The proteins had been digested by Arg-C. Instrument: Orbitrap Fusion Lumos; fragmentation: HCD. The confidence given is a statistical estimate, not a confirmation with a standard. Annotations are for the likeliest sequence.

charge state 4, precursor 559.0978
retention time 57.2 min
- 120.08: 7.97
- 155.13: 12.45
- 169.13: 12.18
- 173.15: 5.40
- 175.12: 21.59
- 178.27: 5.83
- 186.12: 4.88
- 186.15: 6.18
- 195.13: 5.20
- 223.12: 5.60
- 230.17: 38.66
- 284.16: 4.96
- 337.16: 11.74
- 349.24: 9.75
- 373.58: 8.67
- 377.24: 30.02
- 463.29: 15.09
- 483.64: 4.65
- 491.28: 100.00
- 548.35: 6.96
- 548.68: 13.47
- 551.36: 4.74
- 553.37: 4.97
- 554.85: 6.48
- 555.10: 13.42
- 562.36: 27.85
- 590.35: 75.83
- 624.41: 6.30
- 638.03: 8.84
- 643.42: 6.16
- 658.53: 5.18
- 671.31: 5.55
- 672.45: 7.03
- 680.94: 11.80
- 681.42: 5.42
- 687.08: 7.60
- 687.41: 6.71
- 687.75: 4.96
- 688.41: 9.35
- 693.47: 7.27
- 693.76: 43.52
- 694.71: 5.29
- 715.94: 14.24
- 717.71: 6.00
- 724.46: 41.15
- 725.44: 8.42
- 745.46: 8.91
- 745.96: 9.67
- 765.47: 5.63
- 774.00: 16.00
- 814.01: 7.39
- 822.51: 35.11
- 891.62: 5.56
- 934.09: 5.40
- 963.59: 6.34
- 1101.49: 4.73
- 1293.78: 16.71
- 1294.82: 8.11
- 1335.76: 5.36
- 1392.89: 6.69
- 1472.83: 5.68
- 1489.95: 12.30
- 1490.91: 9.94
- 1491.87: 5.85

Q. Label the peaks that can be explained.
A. imm F = 120.08; y1 = 175.12; tag ion = 230.17; int(PVS) = 284.16; a1 = 349.24; y6^3 = 373.58; b1 = 377.24; a2 = 463.29; b2 = 491.28; y11^3 = 548.68; y6-NH3^2 = 551.36; precursor-NH3^4 = 554.85; precursor-NH3^4 13C = 555.10; a3 = 562.36; b3 = 590.35; y8^2 = 680.94; b13^3 = 687.08; b4 = 687.41; y9-NH3^2 = 715.94; y9^2 = 724.46; y10-NH3^2 = 765.47; y10^2 = 774.00; y11-NH3^2 = 814.01; y11^2 = 822.51

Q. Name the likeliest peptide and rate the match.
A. (+229.16)-FNVPVSLESK(+229.16)K(+229.16)AAR
ID confidence: confident

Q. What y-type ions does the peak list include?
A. y1, y6, y8, y9, y10 and y11.